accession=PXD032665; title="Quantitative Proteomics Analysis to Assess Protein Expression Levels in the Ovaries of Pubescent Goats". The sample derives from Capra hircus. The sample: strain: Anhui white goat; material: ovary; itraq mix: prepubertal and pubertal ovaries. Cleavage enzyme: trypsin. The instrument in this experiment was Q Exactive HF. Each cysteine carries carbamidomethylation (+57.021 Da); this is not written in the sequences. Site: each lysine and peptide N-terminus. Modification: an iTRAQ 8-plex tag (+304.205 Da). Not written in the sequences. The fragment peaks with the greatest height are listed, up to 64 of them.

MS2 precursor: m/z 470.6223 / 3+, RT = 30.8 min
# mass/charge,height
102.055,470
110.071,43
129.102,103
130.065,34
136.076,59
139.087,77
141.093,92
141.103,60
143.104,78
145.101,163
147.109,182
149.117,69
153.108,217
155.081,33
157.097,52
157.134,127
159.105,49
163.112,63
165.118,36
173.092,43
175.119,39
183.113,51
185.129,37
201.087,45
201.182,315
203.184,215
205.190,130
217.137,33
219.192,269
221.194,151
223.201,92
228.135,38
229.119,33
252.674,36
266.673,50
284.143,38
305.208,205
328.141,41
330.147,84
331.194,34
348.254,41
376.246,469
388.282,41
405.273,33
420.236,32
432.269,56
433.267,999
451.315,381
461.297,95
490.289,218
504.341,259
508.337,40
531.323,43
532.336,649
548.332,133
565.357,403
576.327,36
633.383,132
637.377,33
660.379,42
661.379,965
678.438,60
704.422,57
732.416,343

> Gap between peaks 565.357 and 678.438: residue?
The observed gap, 113.081, agrees with the residue mass of leucine or isoleucine (L/I), 113.084.

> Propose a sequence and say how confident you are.
AGVEALNK
Confidence: confident, 98%

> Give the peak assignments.
433.27 (b(2)), 661.38 (b(4)), 532.34 (b(3)), 102.06 (E immonium), 376.25 (b(1)), 565.36 (y(2)), 451.32 (y(1)), 732.42 (b(5)), 504.34 (a(3)), 305.21 (whole tag), 548.33 (y(2)-NH3), 633.38 (a(4)), 157.13 (int(AL-CO)), 129.10 (int(GV-CO)), 678.44 (y(3)), 704.42 (a(5)), 157.10 (int(GV)), 201.09 (int(EA)), 173.09 (int(EA-CO)), 348.25 (a(1)), 185.13 (int(AL)), 229.12 (int(VE)), 405.27 (a(2))

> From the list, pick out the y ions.
y1, y2 and y3.

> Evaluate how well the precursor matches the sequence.
Taking 470.6239 as the calculated m/z, the error equals -3.4 ppm.